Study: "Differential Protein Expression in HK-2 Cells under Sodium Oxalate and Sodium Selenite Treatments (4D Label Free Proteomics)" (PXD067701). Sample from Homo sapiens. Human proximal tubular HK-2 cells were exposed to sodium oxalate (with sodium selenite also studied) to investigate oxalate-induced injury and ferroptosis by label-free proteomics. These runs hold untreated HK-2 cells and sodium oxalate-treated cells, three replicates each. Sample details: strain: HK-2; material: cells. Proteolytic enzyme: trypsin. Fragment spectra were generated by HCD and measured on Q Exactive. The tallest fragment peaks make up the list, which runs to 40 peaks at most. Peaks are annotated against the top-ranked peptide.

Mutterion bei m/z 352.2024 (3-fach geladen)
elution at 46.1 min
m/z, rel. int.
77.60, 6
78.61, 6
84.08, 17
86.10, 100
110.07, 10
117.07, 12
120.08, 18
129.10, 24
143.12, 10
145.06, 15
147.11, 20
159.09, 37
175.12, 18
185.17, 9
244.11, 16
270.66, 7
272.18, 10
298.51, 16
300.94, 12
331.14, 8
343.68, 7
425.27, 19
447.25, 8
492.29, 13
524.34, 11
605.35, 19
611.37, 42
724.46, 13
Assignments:
175.12: y1
425.27: y3
524.34: y4
611.37: y5
724.46: y6
145.06: b2
117.07: a2
244.11: int(GW)
86.10: L/I immonium
110.07: H immonium
159.09: W immonium
Proposed peptide: SGWLSVLHR - near certain, 99%
Mods: none; Calculated monoisotopic mass: 1053.5720 Da; Matched intensity: 58%; Cleavages seen: 6 of 8; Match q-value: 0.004; Taxon: Homo sapiens; Order not fixed by the main ion series: S1-G2, L7-H8